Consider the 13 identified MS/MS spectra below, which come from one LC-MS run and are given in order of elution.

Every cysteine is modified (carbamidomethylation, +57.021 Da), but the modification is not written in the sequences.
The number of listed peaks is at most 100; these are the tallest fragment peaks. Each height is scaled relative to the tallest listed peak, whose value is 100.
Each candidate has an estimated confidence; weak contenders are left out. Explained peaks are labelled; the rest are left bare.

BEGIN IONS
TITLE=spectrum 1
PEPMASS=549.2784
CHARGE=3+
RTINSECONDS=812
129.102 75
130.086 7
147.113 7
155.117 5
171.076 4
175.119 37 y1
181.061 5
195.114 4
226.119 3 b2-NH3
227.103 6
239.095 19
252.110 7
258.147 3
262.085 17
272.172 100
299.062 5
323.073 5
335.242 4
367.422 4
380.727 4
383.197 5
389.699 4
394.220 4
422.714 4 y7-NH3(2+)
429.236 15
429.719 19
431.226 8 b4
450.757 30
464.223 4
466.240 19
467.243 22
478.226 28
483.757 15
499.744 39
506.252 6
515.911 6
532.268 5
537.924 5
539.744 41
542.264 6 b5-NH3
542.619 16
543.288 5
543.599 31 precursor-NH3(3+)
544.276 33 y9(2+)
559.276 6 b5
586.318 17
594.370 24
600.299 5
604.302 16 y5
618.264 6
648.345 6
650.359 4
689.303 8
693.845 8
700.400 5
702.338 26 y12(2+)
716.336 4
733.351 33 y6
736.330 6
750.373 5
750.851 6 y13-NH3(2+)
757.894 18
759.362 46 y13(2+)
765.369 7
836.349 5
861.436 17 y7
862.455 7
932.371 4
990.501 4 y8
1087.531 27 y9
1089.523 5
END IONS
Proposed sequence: KNSTQPEKESNLDR - near certain, 99%
From protein: E3 ubiquitin-protein ligase RBBP6 (RBBP6, Q7Z6E9)

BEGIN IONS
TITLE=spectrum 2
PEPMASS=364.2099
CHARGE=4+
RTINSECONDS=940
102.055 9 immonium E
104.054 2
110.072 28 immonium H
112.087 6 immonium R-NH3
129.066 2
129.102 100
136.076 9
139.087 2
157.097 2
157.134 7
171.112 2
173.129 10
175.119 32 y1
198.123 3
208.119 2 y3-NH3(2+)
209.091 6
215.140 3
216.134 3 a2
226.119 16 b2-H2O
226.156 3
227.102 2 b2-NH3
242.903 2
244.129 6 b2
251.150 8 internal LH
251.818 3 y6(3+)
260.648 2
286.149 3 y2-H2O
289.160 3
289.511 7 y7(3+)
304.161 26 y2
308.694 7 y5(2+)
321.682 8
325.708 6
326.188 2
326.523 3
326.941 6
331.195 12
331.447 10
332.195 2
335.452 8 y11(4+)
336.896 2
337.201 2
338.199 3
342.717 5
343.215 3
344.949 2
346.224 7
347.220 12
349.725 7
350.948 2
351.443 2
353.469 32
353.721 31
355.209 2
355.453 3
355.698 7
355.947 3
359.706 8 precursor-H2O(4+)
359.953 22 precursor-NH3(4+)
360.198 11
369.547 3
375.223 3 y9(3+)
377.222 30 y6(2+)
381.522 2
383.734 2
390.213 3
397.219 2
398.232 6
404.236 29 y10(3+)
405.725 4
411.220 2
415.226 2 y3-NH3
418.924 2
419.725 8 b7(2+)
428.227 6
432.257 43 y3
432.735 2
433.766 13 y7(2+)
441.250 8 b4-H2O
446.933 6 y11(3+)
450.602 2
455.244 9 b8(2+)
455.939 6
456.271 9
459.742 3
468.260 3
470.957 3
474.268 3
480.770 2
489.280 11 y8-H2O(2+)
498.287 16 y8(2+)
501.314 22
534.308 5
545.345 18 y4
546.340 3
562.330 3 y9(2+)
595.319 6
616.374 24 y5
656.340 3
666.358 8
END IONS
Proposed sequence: DKSKELHAIKER - near certain, 99%
From protein: Probable ATP-dependent RNA helicase DDX23 (DDX23, Q9BUQ8)

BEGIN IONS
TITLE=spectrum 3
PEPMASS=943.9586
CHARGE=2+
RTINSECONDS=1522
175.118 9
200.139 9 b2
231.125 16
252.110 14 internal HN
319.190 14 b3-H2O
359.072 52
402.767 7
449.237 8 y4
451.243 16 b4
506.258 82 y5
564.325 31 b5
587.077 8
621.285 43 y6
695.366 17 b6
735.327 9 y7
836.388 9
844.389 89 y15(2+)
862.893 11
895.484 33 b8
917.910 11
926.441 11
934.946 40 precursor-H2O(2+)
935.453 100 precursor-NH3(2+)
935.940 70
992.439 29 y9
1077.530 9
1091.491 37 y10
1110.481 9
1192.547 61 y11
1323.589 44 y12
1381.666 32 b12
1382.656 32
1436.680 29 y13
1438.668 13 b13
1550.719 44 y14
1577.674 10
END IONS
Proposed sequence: AKHNLMTVEQNN[Deamidated]GSSQK - near certain, 99%
From protein: Serine/threonine-protein kinase PRP4 homolog (PRP4K, Q13523)

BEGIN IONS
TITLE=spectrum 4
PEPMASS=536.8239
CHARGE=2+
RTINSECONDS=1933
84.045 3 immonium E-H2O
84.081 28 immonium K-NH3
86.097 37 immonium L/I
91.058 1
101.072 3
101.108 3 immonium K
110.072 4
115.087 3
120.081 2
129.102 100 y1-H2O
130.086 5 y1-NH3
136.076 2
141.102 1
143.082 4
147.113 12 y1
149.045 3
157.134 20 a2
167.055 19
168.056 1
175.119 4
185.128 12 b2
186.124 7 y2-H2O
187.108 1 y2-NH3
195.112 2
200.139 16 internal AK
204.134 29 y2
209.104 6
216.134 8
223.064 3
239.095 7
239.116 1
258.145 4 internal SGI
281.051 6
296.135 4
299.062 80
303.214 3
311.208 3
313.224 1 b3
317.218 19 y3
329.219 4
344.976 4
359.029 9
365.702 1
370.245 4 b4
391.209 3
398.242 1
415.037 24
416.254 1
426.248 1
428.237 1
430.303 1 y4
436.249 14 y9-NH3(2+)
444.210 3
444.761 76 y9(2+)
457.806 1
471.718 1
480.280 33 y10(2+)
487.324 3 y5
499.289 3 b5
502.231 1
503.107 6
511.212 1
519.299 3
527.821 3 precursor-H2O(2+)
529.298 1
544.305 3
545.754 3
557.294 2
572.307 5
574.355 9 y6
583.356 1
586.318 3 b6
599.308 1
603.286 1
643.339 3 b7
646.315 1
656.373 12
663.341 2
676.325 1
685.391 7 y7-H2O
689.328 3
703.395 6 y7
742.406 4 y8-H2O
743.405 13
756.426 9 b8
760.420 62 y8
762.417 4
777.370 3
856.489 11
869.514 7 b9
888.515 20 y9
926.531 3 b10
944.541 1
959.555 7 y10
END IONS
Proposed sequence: LAKGESGILGK - near certain, 99%
From protein: U4/U6 small nuclear ribonucleoprotein Prp4 (PRPF4, O43172)

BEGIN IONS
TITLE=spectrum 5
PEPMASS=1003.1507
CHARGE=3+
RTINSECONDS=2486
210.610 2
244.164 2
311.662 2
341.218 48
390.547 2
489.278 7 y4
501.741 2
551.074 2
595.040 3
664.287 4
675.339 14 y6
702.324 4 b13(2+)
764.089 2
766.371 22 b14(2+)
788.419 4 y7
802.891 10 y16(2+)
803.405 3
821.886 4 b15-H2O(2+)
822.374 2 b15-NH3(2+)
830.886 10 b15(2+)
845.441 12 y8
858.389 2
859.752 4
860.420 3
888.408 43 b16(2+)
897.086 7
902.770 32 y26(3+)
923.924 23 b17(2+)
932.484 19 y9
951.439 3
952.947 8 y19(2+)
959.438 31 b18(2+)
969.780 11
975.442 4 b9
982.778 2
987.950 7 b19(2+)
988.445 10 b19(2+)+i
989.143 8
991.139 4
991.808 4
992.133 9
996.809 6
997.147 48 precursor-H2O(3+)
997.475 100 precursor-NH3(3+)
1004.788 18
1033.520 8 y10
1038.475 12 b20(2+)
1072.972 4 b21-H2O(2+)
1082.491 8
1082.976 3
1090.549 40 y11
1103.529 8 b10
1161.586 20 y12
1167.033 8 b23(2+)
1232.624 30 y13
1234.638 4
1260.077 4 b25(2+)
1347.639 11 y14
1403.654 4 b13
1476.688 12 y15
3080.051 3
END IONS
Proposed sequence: VSDEREGTTKGNEKEDAAGTSGLGELNSR - near certain, 99%
From protein: G patch domain-containing protein 4 (GPATCH4, Q5T3I0)

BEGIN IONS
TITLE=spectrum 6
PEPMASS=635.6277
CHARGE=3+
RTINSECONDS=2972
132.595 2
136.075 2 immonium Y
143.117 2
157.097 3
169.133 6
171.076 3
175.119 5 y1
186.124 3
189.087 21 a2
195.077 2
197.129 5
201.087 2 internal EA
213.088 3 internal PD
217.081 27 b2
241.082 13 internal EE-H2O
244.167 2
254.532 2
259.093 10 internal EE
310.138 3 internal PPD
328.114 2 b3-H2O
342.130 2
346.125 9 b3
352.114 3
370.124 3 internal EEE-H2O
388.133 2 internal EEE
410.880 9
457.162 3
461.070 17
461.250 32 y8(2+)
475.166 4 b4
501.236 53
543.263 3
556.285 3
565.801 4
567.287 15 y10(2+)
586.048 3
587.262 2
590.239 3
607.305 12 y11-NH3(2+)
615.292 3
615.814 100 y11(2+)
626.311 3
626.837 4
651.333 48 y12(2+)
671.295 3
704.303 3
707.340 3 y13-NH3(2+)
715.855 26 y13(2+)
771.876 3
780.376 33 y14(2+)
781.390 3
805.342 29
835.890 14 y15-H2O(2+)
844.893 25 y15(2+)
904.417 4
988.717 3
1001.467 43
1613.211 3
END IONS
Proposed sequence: SEEEEAPPDGAVAEYRR - near certain, 99%
From protein: Spliceosome-associated protein CWC27 homolog (CWC27, Q6UX04)

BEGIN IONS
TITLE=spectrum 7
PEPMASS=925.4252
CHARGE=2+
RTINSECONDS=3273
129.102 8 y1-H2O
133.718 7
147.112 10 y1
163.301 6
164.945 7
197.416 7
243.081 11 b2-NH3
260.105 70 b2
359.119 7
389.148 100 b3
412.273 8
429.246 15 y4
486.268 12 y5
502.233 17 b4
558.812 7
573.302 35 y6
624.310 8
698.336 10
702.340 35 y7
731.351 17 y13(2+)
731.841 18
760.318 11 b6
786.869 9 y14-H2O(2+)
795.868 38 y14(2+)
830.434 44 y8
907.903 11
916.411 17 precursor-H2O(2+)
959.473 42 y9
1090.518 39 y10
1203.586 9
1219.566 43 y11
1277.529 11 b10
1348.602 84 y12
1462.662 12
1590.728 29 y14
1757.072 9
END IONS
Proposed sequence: MQEIEEMEKESGPGQK - near certain, 99%
From protein: SRSF protein kinase 1 (SRPK1, Q96SB4)

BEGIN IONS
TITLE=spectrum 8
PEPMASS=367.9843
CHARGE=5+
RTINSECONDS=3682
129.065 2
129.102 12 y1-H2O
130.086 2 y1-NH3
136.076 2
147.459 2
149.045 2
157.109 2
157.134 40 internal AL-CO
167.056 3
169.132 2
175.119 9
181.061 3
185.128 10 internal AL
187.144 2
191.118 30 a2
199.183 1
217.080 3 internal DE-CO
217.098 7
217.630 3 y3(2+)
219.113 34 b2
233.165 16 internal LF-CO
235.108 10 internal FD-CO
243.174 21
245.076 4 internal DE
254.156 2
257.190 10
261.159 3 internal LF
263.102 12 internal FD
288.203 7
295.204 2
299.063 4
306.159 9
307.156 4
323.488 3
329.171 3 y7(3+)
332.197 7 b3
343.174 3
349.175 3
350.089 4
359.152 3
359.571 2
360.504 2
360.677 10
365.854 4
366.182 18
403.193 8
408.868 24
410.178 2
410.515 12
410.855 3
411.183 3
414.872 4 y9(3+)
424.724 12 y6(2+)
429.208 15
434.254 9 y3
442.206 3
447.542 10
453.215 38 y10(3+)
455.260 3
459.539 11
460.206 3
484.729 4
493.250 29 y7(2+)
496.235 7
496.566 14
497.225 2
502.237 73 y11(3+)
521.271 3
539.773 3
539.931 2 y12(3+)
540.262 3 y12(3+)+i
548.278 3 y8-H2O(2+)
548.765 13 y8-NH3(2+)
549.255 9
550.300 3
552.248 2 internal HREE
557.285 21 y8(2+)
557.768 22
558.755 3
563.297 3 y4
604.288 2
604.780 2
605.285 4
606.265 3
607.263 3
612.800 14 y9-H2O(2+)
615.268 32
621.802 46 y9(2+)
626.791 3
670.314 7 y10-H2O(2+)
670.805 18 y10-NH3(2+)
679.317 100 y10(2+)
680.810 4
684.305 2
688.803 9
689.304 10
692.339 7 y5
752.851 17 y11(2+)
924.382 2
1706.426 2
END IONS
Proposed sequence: FALFDEQHREEMRK - near certain, 99%
From protein: Transcription initiation factor TFIID subunit 1 (TAF1, P21675)

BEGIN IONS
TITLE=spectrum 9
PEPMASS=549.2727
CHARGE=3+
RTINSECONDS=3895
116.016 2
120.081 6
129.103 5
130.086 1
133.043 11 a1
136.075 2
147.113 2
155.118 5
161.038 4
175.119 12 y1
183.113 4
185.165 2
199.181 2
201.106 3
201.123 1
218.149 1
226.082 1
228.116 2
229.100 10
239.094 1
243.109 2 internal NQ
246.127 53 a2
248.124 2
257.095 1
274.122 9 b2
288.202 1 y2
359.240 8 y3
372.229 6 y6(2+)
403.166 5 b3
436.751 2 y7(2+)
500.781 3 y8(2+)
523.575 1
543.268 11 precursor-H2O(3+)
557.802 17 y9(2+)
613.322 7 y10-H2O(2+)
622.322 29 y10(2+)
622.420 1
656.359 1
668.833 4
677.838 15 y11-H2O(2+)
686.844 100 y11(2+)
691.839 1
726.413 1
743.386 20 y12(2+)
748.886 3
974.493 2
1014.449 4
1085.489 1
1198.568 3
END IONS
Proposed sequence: CLEENQELRDAIR - near certain, 99%
From protein: NF-kappa-B essential modulator (IKBKG, Q9Y6K9)

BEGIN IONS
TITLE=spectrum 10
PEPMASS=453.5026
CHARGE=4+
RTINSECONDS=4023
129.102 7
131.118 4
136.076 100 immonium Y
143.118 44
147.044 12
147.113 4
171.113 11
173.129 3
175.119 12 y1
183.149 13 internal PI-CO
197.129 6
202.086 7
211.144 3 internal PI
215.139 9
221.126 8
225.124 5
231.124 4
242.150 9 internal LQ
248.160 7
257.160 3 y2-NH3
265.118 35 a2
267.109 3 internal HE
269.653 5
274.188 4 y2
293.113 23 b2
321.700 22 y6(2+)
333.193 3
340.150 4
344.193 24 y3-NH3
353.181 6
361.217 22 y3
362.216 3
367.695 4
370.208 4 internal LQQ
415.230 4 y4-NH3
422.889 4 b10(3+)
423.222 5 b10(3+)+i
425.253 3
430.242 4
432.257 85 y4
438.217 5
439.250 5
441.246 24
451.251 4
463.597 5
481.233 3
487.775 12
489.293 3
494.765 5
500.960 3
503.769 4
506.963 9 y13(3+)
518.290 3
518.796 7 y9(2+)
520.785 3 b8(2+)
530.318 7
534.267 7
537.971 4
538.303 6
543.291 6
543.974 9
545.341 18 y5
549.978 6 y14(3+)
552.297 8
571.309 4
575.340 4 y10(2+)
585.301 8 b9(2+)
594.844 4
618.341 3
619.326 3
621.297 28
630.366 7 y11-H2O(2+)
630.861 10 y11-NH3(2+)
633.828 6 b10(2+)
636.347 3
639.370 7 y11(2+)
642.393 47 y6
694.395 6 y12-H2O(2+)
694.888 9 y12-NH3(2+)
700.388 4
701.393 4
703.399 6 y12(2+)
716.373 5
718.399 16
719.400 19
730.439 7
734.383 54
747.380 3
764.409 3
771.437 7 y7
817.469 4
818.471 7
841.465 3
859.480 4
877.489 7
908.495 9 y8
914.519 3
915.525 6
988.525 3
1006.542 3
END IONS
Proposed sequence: YELQQIKHEPIASVR - near certain, 99%
From protein: Lysine-specific demethylase RSBN1L (RSBN1L, Q6PCB5)

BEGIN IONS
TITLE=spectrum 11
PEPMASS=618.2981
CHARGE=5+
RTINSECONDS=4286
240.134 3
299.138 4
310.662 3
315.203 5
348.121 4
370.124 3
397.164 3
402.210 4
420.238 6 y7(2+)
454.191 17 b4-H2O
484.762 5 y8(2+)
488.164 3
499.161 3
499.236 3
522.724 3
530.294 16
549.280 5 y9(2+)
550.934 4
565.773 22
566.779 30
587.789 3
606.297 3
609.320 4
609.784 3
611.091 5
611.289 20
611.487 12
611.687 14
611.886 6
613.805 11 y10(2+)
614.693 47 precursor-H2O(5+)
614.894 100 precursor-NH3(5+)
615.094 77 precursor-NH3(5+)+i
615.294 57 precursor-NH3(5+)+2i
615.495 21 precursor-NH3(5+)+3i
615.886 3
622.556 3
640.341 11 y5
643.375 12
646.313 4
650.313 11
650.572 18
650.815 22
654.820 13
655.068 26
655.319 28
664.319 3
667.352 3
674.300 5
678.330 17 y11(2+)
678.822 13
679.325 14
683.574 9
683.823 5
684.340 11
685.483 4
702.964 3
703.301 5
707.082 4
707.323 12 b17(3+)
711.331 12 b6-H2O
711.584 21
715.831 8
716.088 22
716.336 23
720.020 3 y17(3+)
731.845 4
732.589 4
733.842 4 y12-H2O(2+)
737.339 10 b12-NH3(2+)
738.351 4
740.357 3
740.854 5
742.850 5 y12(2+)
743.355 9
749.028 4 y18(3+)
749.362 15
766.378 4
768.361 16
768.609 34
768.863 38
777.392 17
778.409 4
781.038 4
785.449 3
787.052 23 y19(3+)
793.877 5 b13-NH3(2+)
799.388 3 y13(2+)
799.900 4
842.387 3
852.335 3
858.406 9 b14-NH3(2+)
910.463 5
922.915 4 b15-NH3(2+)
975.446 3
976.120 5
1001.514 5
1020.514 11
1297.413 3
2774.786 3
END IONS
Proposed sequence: QVEDEKNSFREQLEEEEEAKHNLEK - very likely, 90%
From protein: Myosin-9 (MYH9, P35579)

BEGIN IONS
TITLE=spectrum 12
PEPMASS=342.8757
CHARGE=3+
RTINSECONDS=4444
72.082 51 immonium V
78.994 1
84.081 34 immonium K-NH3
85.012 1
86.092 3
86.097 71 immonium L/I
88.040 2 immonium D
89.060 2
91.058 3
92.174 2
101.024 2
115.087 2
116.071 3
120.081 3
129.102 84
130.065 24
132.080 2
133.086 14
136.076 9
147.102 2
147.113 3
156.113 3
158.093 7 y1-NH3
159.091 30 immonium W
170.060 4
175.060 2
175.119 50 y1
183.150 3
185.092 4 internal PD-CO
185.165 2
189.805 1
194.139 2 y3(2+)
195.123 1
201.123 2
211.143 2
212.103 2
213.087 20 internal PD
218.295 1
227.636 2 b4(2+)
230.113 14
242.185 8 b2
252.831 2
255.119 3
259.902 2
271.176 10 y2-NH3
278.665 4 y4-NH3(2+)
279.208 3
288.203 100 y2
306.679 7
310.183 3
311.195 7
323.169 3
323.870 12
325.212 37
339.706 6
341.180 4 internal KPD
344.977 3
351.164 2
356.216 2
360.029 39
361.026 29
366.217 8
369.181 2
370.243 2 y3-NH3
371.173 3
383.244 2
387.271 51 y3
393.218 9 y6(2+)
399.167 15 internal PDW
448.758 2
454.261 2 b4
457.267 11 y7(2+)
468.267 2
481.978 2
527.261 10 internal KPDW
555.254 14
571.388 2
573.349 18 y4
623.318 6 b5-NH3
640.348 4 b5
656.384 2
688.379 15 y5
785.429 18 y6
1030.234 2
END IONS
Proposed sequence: LKPDWVLR - near certain, 99%
From protein: Abnormal spindle-like microcephaly-associated protein (ASPM, Q8IZT6)

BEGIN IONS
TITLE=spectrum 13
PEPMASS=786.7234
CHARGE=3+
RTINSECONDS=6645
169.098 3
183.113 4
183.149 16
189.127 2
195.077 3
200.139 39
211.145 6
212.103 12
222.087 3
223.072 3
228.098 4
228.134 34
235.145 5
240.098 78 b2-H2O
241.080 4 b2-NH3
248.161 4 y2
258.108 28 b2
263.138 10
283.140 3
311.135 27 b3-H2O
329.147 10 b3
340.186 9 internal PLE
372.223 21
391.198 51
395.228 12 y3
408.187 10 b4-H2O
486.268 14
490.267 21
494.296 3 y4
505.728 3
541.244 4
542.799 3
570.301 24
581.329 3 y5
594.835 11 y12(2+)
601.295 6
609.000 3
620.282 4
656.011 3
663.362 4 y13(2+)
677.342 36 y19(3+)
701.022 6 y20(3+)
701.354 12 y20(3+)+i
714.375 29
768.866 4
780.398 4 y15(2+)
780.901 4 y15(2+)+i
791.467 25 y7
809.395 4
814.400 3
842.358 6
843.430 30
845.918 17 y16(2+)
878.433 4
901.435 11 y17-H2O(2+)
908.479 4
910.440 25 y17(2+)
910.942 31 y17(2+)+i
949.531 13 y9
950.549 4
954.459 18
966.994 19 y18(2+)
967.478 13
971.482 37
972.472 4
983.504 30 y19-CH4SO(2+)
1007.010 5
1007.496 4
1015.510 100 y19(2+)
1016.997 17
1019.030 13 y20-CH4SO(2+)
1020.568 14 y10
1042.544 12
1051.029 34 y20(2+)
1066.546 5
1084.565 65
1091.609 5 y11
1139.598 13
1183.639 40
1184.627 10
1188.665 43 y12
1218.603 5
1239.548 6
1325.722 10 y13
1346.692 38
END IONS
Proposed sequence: EQAPLEMSM[Oxidation]HPAASAPLSVFTK - very likely, 95%
From protein: Transcription initiation factor TFIID subunit 2 (TAF2, Q6P1X5)

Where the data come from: The sample was obtained from Homo sapiens. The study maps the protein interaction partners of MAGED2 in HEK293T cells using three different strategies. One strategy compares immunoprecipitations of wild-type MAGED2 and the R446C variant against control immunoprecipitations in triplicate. Conditions of this sample: strain: HEK293T; material: cells. Proteins were cut into peptides with trypsin. Fragmentation type: HCD.